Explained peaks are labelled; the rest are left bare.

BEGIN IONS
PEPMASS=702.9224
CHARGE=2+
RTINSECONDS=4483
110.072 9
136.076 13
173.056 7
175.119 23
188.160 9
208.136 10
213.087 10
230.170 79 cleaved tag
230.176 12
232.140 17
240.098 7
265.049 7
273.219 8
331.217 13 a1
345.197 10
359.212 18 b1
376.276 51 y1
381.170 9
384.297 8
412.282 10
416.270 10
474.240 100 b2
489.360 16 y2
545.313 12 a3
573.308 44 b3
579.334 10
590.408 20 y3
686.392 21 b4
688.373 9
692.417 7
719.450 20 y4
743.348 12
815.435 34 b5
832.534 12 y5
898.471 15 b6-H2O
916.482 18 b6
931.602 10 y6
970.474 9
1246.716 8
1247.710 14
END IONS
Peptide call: (tmt)-EDVIETIK(tmt)
Confidence in the match: 99%
Calculated mass: 1403.8277 Da

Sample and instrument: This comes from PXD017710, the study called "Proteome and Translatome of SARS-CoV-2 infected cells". The sample was prepared from Homo sapiens. Sample conditions: run type: fraction series; material: cells; fraction: 2. Digestion was done with trypsin. MS/MS on Q Exactive HF, fragmentation by HCD.